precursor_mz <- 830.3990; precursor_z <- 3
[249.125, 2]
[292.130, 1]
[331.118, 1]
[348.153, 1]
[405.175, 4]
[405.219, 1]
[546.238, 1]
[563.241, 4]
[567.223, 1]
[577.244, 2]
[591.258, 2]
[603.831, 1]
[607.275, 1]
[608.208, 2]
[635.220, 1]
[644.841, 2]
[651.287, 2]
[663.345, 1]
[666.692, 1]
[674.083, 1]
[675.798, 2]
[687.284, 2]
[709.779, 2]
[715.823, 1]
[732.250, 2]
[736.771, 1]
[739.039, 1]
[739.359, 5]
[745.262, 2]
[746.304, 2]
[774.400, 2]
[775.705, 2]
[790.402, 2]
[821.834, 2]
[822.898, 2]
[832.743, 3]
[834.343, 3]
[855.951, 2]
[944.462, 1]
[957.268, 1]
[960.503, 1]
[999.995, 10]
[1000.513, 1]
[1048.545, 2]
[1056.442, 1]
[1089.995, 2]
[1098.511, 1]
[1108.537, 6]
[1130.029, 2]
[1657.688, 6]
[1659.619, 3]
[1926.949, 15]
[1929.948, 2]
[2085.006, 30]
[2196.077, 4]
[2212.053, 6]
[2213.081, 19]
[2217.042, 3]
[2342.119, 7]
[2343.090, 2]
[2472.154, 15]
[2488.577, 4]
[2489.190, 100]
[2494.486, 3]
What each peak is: 249.13 -> a2, 405.18 -> b3, 563.24 -> b5, 746.30 -> b7-H2O, 960.50 -> y7, 1056.44 -> b9-H2O, 1098.51 -> y18-NH3^2, 1926.95 -> y15, 2085.01 -> y17, 2196.08 -> y18-NH3, 2213.08 -> y18, 2342.12 -> y19, 2343.09 -> b19, 2489.19 -> precursor
Potential peptides: {"FEQSASNFYQQQAEGHK[hydroxyisobutyryl]LYK": "unlikely, 15%", "FEQSASNFYQQQAEGHKLYK[hydroxyisobutyryl]": "unlikely, 10%", "another sequence or form": "likely, 75%"}
The doubt is over which residue is modified.
Measured neutral mass: 2488.175 Da

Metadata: The sample was taken from Mus musculus. Sample details: material: kidney. The proteins underwent trypsin digestion. Instrument of acquisition: timsTOF Pro. These are deconvoluted peaks, so an ion of higher charge, the precursor included, can appear at its 1+ m/z.